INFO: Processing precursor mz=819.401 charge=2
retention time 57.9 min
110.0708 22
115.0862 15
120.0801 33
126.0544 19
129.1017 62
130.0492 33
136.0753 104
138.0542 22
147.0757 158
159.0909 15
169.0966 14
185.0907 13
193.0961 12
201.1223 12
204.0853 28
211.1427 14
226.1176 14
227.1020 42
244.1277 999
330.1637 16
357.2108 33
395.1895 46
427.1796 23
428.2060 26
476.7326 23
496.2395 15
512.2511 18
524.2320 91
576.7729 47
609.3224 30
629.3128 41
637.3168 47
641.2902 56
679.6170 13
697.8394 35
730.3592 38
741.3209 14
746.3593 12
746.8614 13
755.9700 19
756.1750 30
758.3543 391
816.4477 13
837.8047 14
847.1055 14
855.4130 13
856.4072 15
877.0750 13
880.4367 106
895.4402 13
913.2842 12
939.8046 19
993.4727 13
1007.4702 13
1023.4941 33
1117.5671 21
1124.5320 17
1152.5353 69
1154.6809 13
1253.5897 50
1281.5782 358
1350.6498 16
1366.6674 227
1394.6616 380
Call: TGGRAWEPPAEELPQ (prob. 0.99)
Calculated mass: 1636.7845 Da | Share of listed intensity explained: 84% | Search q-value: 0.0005 | Protein match: Spermatogenesis-associated protein 2-like protein (SPATA2L, Q8IUW3) | Protein positions: 273-287 | Protein's organism: Homo sapiens | Observed mass: 1636.787 Da | Residues whose order the peaks leave open: T1-W6
Peak identities:
130.0492 y1-NH3
147.0757 y1
159.0909 W immonium
169.0966 int PA
211.1427 int LP
226.1176 y2-H2O
227.1020 y2-NH3
244.1277 y2
357.2108 y3
395.1895 int EPPA
427.1796 int PAEE
428.2060 b8²⁺
476.7326 b9²⁺
512.2511 b10²⁺
524.2320 int PPAEE
576.7729 b11²⁺
629.3128 b6
637.3168 int PPAEEL
641.2902 b12²⁺
697.8394 b13²⁺
730.3592 a7
741.3209 b7-NH3
746.3593 b14²⁺
746.8614 b14²⁺+i
758.3543 b7
855.4130 b8
880.4367 y8
1023.4941 b10
1152.5353 b11
1253.5897 a12
1281.5782 b12
1366.6674 a13
1394.6616 b13

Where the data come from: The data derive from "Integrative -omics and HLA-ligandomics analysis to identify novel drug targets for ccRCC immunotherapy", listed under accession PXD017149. Sample species: Homo sapiens. Recorded for this sample: material: tumor tissue; clinical group: clear cell renal cell carcinoma; extract: HLA class II peptides (Tü39 and L243 immunoprecipitation). Enzyme field: none; sample not digested. Precursors were fragmented using HCD; instrument: LTQ Orbitrap.